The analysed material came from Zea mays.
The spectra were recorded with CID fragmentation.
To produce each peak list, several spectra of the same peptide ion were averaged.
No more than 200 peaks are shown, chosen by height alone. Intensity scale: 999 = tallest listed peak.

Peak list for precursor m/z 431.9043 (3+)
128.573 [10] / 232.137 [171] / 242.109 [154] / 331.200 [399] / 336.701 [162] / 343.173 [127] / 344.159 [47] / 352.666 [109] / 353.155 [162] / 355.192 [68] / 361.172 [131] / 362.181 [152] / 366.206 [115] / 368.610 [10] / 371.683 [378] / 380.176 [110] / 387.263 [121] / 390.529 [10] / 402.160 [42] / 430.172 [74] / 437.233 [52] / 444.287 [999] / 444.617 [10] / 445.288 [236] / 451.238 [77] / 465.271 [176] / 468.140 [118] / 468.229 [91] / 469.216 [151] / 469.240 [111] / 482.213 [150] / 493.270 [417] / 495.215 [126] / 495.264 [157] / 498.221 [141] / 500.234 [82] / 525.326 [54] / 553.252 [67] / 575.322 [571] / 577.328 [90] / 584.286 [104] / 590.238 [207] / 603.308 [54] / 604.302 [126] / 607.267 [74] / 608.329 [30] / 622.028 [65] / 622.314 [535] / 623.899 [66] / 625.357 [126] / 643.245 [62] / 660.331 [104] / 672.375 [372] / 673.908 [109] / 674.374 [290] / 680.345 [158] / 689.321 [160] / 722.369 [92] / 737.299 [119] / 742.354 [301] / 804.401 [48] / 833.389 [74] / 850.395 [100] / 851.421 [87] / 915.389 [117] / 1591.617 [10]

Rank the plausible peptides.
HLELEPMIVGR
Probability correct: 99%

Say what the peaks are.
232.137 = y2 | 331.200 = y3 | 444.287 = y4 | 575.322 = y5 | 672.375 = y6 | 336.701 = y6^2 | 380.176 = b3 | 493.270 = b4 | 622.314 = b5 | 850.395 = b7 | 362.181 = b3-H2O | 604.302 = b5-H2O | 465.271 = a4 | 469.216 = int. ELEP | 445.288 = y4 13C

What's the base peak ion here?
m/z 444.287 is y4: the last 4 residues (IVGR), charge 1+.